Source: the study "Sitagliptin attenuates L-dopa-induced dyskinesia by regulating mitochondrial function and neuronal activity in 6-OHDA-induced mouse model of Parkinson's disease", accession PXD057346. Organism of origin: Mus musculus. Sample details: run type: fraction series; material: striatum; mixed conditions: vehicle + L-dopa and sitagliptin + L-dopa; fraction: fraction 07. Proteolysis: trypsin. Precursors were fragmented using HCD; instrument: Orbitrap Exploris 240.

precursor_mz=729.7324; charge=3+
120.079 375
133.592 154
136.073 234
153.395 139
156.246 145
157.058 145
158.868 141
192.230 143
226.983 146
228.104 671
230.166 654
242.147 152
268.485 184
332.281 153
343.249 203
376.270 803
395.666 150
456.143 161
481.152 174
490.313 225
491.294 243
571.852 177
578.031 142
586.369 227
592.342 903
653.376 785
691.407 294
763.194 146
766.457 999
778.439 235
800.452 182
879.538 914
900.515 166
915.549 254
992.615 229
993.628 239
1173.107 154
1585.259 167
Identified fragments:
- Imm-F, 120.079
- Imm-Y, 136.073
- intact tag, 230.166
- int LQ, 242.147
- b1, 343.249
- y1, 376.270
- b2, 490.313
- y2, 491.294
- y3, 592.342
- b3, 653.376
- y4, 691.407
- b4, 766.457
- y5, 778.439
- b5, 879.538
- b6, 992.615
Rank 1: [TMT6plex]-IFYLLLQEC[Carbamidomethyl]SVTDK[TMT6plex]
Chance of being right: 0.99
Elemental formula: C95[13C]8H165N19[15N]2O28S | Precursor error: -14.1 ppm | Cleavages seen: 11 of 13 | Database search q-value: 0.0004 | Protein match: Ubiquitin carboxyl-terminal hydrolase CYLD (Cyld, Q80TQ2) | Protein positions: 20-33 | Order not fixed by the main ion series: Q7-C9